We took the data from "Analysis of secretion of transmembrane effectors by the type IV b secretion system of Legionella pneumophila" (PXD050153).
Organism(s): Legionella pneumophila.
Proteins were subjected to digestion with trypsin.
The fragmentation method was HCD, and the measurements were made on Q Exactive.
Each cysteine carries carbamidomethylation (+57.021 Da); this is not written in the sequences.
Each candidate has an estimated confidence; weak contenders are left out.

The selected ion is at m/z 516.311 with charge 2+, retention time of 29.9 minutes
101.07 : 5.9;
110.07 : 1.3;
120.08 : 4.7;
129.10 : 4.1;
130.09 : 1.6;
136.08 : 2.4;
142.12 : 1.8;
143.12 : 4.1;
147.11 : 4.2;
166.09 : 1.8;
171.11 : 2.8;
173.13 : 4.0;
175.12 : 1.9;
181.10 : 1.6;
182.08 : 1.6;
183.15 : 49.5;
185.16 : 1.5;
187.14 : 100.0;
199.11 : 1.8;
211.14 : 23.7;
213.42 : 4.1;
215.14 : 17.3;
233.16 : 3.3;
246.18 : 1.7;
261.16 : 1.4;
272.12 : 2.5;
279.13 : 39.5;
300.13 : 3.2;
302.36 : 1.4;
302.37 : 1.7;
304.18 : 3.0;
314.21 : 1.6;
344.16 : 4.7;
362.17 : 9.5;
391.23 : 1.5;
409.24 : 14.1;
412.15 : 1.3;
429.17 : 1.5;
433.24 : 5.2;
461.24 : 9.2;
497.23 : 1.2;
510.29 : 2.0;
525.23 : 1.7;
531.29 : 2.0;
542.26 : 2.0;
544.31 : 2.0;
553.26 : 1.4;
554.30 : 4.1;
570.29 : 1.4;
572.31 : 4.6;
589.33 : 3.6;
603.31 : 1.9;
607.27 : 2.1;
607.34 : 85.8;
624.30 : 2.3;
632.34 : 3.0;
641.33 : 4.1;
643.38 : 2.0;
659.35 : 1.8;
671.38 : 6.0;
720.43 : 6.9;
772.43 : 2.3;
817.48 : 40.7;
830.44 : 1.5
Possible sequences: {"TLPLPTYVK": "99%"}
Intensity explained: 75%
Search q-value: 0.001
Precursor neutral mass: 1030.607 Da
Assigned peaks:
| m/z | ion |
|---|---|
| 147.11 | y(1) |
| 246.18 | y(2) |
| 409.24 | y(3) |
| 510.29 | y(4) |
| 607.34 | y(5) |
| 304.18 | y(5)^2 |
| 720.43 | y(6) |
| 817.48 | y(7) |
| 215.14 | b(2) |
| 129.10 | y(1)-H2O |
| 130.09 | y(1)-NH3 |
| 391.23 | y(3)-H2O |
| 589.33 | y(5)-H2O |
| 187.14 | a(2) |
| 171.11 | PT-CO internal |
| 181.10 | PT-H2O internal |
| 183.15 | LP-CO internal |
| 199.11 | PT internal |
| 211.14 | LP internal |
| 344.16 | PTY-H2O internal |
| 362.17 | PTY internal |
| 461.24 | PTYV internal |
| 572.31 | PLPTY internal |
| 671.38 | PLPTYV internal |
| 136.08 | imm. Y |